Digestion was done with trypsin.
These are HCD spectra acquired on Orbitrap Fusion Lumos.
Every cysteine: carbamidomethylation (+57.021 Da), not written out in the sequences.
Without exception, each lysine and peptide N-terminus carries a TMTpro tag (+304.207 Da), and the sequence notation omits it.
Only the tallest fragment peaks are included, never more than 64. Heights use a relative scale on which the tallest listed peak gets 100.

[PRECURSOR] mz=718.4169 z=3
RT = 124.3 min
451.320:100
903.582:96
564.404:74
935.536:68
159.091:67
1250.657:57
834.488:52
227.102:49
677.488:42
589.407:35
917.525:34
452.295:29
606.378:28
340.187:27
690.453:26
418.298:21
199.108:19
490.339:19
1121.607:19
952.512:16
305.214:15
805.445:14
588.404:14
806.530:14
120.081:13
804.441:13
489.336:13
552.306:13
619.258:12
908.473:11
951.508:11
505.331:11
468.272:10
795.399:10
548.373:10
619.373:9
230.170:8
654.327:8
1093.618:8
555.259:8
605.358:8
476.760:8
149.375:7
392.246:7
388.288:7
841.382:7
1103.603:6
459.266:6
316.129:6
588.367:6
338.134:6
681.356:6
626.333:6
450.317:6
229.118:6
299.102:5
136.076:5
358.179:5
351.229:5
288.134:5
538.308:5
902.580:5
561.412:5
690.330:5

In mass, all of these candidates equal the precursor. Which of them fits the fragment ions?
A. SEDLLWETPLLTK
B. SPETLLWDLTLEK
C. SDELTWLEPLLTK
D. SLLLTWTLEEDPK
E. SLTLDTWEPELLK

Answer E: SLTLDTWEPELLK.

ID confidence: 0.99
Interpreted peaks:
- 159.09: Imm-W
- 199.11: int(EP-28)
- 227.10: int(EP)
- 229.12: int(LD)
- 288.13: int(TW)
- 305.21: whole tag
- 316.13: int(WE)
- 340.19: int(PEL)
- 392.25: b1
- 451.32: y1
- 452.30: y5^2+
- 505.33: b2
- 564.40: y2
- 588.37: b3-18
- 606.38: b3
- 677.49: y3
- 806.53: y4
- 834.49: b5
- 903.58: y5
- 917.53: b6-18
- 935.54: b6
- 1093.62: a7
- 1103.60: b7-18
- 1121.61: b7
- 1250.66: b8